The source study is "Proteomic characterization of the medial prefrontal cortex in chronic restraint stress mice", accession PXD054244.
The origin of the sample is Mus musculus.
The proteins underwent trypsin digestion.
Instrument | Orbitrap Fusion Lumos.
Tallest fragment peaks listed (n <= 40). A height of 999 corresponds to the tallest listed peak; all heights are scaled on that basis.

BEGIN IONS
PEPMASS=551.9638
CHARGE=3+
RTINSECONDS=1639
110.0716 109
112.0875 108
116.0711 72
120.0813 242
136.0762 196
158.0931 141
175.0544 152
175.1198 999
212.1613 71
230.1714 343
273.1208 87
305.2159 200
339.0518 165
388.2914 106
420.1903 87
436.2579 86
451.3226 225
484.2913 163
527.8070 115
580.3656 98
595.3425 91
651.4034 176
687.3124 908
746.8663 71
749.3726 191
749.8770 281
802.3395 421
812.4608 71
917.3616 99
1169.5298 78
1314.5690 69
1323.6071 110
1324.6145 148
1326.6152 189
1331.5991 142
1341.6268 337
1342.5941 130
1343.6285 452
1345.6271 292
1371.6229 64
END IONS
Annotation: R-NH3 immonium = 112.0875 | F immonium = 120.0813 | Y immonium = 136.0762 | y_1-NH3 = 158.0931 | y_1 = 175.1198 | y_2-NH3 = 273.1208 | tag ion = 305.2159 | y_3-NH3 = 420.1903 | b_3++ = 484.2913 | b_4++ = 527.8070 | y_5 = 687.3124 | y_6 = 802.3395 | y_7 = 917.3616
Proposed sequence: [TMTpro]-K[TMTpro]DDSYFDR (99%)
Mods: a TMTpro tag on the N-terminus and a TMTpro tag on K1
Elemental formula: C61[13C]14H114N14[15N]4O23
Calculated monoisotopic mass: 1652.8655 Da
Error: +2.4 ppm
Cleavages seen: 5 of 7
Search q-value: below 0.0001
Species: Mus musculus
Order taken from the database: Y5-D7